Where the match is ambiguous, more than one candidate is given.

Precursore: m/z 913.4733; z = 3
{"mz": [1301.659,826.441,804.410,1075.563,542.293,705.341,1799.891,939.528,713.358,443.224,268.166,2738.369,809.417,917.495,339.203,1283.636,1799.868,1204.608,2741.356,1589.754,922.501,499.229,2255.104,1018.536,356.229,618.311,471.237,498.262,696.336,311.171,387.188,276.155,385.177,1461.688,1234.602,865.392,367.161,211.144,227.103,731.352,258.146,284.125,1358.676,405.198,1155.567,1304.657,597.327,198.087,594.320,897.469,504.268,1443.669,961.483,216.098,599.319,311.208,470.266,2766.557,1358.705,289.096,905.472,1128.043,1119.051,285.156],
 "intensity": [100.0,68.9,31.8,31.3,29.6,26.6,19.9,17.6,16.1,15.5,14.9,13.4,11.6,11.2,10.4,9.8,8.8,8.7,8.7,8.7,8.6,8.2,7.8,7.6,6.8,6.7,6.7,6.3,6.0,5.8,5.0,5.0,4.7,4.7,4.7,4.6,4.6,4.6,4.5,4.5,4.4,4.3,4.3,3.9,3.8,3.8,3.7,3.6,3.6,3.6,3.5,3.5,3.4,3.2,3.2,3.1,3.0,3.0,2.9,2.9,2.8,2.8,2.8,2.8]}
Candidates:
1) (+57.02)-ASLNVGNILPLGAC(+57.02)PEGTIVSNVEEK	70%
Measured neutral mass: 2737.398 Da
Peak labels: 198.087 -> b2-H2O, 211.144 -> int. LP, 216.098 -> b2, 227.103 -> int. PE, 258.146 -> y2-H2O, 268.166 -> int. PLG, 276.155 -> y2, 284.125 -> int. PEG, 285.156 -> int. GNI, 289.096 -> int. GAC(+57.02), 311.171 -> b3-H2O, 339.203 -> int. PLGA, 387.188 -> y3-H2O, 405.198 -> y3, 443.224 -> b4, 504.268 -> y4, 542.293 -> b5, 597.327 -> int. PEGTIV, 599.319 -> b6, 618.311 -> y5, 696.336 -> b7-NH3, 705.341 -> y6, 713.358 -> b7, 731.352 -> y13++, 804.410 -> y7, 809.417 -> b8-NH3, 826.441 -> b8, 917.495 -> y8, 922.501 -> b9-NH3, 939.528 -> b9, 1018.536 -> y9, 1075.563 -> y10, 1204.608 -> y11, 1283.636 -> y12-H2O, 1301.659 -> y12, 1443.669 -> y13-H2O, 1461.688 -> y13, 1589.754 -> y15, 1799.891 -> y17

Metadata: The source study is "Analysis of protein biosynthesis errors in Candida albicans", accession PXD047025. Material from Candida albicans was analysed. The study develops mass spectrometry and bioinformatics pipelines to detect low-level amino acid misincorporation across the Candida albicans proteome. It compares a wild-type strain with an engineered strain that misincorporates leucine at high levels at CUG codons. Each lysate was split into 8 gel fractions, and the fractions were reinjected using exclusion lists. Sample conditions: strain: T0; genotype: wild type; material: cells; medium: YPD; time: exponential phase (OD 1.0-1.5). The proteins were cleaved with trypsin. Data were collected on Q Exactive.